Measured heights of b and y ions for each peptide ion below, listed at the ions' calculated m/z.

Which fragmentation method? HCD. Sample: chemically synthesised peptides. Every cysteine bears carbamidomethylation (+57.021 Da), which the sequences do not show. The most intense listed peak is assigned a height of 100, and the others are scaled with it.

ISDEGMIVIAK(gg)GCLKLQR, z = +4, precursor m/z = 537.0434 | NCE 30
peak 175.119 8 y1
peak 201.123 12 b2
peak 303.178 4 y2
peak 316.150 2 b3
peak 329.224 1 y5++
peak 396.561 2 y9+++
peak 416.262 6 y3
peak 434.255 12 y10+++
peak 437.750 9 y7++
peak 445.193 2 b4
peak 467.278 3 y11+++
peak 504.973 1 y12+++
peak 544.357 6 y4
peak 558.819 35 y8++
peak 594.338 90 y9++
peak 633.255 21 b6
peak 650.880 100 y10++
peak 657.441 2 y5
peak 678.027 5 y17+++
peak 700.414 81 y11++
peak 746.339 9 b7
peak 756.956 37 y12++
peak 817.471 3 y6
peak 822.476 9 y13++
peak 845.407 4 b8
peak 850.987 22 y14++
peak 874.493 18 y7
peak 915.508 5 y15++
peak 1116.631 3 y8
peak 1187.668 4 y9

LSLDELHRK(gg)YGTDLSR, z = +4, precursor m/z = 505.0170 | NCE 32
peak 175.119 14 y1
peak 201.123 31 b2
peak 262.151 4 y2
peak 375.235 20 y3
peak 449.569 3 y10+++
peak 457.246 3 b10+++
peak 487.264 10 y11+++
peak 490.262 8 y4
peak 530.278 13 y12+++
peak 568.620 31 y13+++
peak 591.310 9 y5
peak 605.320 35 y9++
peak 606.315 52 y14+++
peak 635.326 100 y15+++
peak 648.331 24 y6
peak 673.850 50 y10++
peak 730.392 24 y11++
peak 794.913 31 y12++
peak 811.394 7 y7
peak 852.427 77 y13++
peak 1053.532 4 y8

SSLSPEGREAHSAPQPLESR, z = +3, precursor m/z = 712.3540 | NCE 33
peak 175.071 13 b2
peak 175.119 11 y1
peak 262.151 19 y2
peak 288.155 11 b3
peak 301.169 5 y5++
peak 375.187 12 b4
peak 413.725 9 y7++
peak 576.276 16 b11++
peak 601.330 39 y5
peak 619.792 13 b12++
peak 655.310 5 b13++
peak 729.389 5 y6
peak 767.890 13 y14++
peak 826.442 72 y7
peak 832.411 8 y15++
peak 872.934 6 b17++
peak 880.937 100 y16++
peak 897.479 17 y8
peak 924.453 58 y17++
peak 980.995 14 y18++
peak 984.511 22 y9
peak 1014.485 11 b10
peak 1024.511 5 y19++
peak 1309.613 8 b13

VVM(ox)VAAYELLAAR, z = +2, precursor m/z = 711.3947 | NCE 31
peak 175.119 19 y1
peak 199.144 18 b2
peak 246.156 7 y2
peak 317.193 15 y3
peak 346.180 79 b3
peak 430.277 10 y4
peak 445.248 11 b4
peak 516.285 10 b5
peak 543.361 12 y5
peak 587.322 7 b6
peak 612.326 7 y11++
peak 661.860 3 y12++
peak 672.404 23 y6
peak 835.467 58 y7
peak 879.428 2 b8
peak 906.504 78 y8
peak 977.541 100 y9
peak 1076.610 51 y10
peak 1223.645 18 y11

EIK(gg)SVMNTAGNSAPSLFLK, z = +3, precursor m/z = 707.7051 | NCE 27
peak 147.113 16 y1
peak 243.134 14 b2
peak 260.197 9 y2
peak 352.721 17 y6++
peak 407.265 7 y3
peak 485.272 12 b3
peak 509.255 6 b8++
peak 630.306 9 b11++
peak 671.372 6 b5
peak 704.434 100 y6
peak 775.471 34 y7
peak 802.413 6 b6
peak 862.503 35 y8
peak 916.456 7 b7
peak 939.991 13 y17++
peak 976.546 20 y9
peak 1017.503 16 b8
peak 1033.568 90 y10
peak 1104.605 16 y11
peak 1205.652 6 y12

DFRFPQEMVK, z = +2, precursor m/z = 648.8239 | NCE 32
peak 147.113 97 y1
peak 246.181 34 y2
peak 377.222 16 y3
peak 396.195 13 b6++
peak 419.204 12 b3
peak 460.717 31 b7++
peak 506.264 12 y4
peak 526.237 11 b8++
peak 566.272 14 b4
peak 591.310 100 y9++
peak 634.323 10 y5
peak 731.376 12 y6
peak 791.383 11 b6
peak 920.426 76 b7
peak 1051.467 51 b8
peak 1150.535 25 b9

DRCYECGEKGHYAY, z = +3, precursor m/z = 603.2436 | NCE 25
peak 182.081 18 y1
peak 253.118 21 y2
peak 362.640 2 b5++
peak 369.682 1 y6++
peak 416.182 5 y3
peak 432.166 2 b3
peak 442.655 2 b6++
peak 542.729 9 y9++
peak 595.229 4 b4
peak 610.262 2 y5
peak 628.245 1 b10++
peak 688.782 1 y11++
peak 696.775 100 b11++
peak 724.272 11 b5
peak 738.357 2 y6
peak 778.306 33 b12++
peak 813.825 18 b13++
peak 884.303 2 b6
peak 924.421 2 y8
peak 941.324 1 b7
peak 1070.367 2 b8

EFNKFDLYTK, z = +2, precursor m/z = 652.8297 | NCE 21
peak 147.113 45 y1
peak 248.160 69 y2
peak 277.118 20 b2
peak 391.161 12 b3
peak 411.224 12 y3
peak 514.774 70 y8++
peak 524.308 87 y4
peak 588.308 93 y9++
peak 639.335 26 y5
peak 781.352 67 b6
peak 786.403 100 y6
peak 894.436 10 b7
peak 914.498 35 y7
peak 1028.541 42 y8
peak 1057.499 32 b8
peak 1158.547 20 b9